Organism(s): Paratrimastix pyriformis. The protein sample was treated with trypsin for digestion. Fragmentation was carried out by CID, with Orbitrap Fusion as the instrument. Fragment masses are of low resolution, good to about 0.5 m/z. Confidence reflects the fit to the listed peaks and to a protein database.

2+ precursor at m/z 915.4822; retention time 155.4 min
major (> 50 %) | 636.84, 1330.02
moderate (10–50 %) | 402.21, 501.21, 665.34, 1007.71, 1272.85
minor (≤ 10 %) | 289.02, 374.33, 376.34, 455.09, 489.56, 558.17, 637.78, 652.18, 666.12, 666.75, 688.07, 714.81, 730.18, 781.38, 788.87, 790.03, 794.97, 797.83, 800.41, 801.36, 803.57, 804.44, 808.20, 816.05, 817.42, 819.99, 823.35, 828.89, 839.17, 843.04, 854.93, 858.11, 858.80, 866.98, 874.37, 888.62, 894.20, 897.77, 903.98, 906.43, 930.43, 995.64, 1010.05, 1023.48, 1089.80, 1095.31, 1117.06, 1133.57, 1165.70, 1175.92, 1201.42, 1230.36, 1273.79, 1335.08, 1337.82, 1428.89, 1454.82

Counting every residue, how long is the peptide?
Length: 14 residues.

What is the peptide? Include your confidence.
(ac)-MDLVGPPAPEEYLK(tmt), probability 0.99

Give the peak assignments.
376.34 [y1], 489.56 [y2], 781.38 [y4], 1007.71 [y6], 1272.85 [y9], 636.84 [y9^2], 1330.02 [y10], 665.34 [y10^2], 714.81 [y11^2], 828.89 [y13^2], 402.21 [b3], 501.21 [b4], 558.17 [b5], 823.35 [b8], 1454.82 [b13], 819.99 [y13-18^2], 374.33 [a3], 906.43 [precursor-18^2], 1273.79 [y9 13C]

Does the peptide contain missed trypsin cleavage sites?
No, none.

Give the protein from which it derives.
Transcription initiation factor TFIID subunit 5 (PAPYR_3374, A0ABQ8UMF0), residues 1 to 14.